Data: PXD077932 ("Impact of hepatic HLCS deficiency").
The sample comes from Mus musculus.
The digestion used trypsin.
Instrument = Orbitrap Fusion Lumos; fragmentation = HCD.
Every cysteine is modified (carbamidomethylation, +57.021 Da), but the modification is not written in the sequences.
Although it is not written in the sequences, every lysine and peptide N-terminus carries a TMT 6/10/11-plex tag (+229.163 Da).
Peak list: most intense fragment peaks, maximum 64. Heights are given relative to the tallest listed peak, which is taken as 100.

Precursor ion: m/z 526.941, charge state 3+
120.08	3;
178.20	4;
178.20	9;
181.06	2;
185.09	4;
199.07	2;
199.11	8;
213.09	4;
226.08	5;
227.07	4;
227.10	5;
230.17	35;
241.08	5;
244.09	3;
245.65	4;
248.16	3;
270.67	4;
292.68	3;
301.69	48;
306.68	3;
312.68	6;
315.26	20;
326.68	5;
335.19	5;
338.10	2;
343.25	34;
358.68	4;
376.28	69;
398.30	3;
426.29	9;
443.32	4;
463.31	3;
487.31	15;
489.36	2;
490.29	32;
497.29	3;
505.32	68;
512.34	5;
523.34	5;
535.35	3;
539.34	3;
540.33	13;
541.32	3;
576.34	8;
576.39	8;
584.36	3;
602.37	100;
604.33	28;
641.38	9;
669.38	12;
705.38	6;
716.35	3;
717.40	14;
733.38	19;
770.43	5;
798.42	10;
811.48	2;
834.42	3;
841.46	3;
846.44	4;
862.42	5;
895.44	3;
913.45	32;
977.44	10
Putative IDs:
* IM[Oxidation]NEEDPEK, probability 99%
Formula: C61[13C]8H113N13[15N]2O24S
Calculated mass: 1577.8013 Da
Share of listed intensity explained: 83%
Bonds covered: 8 of 8
Source protein: PAT complex subunit CCDC47 (Ccdc47, Q9D024)
Measured neutral mass: 1577.801 Da
Residues whose order the peaks leave open: none
What each peak is: y_1 at 376.28, y_2 at 505.32, y_3 at 602.37, y_3++ at 301.69, y_4 at 717.40, y_5 at 846.44, b_1 at 343.25, b_2 at 490.29, b_3 at 604.33, b_4 at 733.38, b_5 at 862.42, b_6 at 977.44, y_2-H2O at 487.31, y_3-H2O at 584.36, y_3-H2O++ at 292.68, b_2-CH4SO at 426.29, b_3-CH4SO at 540.33, b_4-CH4SO at 669.38, b_4-NH3 at 716.35, b_5-CH4SO at 798.42, b_6-CH4SO at 913.45, a_1 at 315.26, a_3 at 576.34, a_4 at 705.38, a_5 at 834.42, internal DP-CO at 185.09, internal PE-CO at 199.11, internal DP at 213.09, internal NE-H2O at 226.08, internal PE at 227.10, internal NE at 244.09, cleaved tag at 230.17